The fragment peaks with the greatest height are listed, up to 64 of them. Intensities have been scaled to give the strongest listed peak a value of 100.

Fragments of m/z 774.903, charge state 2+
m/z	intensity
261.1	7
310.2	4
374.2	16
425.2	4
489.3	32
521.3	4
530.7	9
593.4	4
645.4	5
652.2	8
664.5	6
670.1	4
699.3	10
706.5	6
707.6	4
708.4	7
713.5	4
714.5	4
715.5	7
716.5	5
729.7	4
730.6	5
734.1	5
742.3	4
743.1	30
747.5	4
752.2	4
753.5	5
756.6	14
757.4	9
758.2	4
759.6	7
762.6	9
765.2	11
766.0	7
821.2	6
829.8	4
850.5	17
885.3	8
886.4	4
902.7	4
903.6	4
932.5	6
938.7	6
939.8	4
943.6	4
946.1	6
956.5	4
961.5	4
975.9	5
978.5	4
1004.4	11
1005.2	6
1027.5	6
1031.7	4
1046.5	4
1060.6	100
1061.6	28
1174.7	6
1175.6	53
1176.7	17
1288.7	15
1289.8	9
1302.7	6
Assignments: 261.1 [b2], 374.2 [b3], 489.3 [b4], 530.7 [y10(2+)], 593.4 [y5], 664.5 [y6], 699.3 [b6], 850.5 [y8], 885.3 [b8], 886.4 [b8+i], 956.5 [b9], 1060.6 [y10], 1061.6 [y10+i], 1175.6 [y11], 1176.7 [y11+i], 1288.7 [y12]
Putative peptide: M(ox)LLDPLADAM(ox)SVIK [99%]
Mods: oxidation on M1 and oxidation on M10
Elemental formula: C67H117N15O22S2
Calculated mass: 1547.7939 Da
Share of listed intensity explained: 53%
Cleavages seen: 6 of 13
Order taken from the database: M1-L2, P5-L6, A7-D8, M10-K14

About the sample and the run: Sample details: run type: fraction series; organism: Methanosaeta and Candidatus Velamenicoccus archaeovorus (enrichment culture); material: cells; medium: methanogenic medium with limonene as carbon source; fraction: gel slice 10. The peptides result from digestion with trypsin. The instrument in this experiment was LTQ Orbitrap Velos; ions were fragmented by CID. Low-resolution MS/MS; allow 0.5 m/z on fragment masses.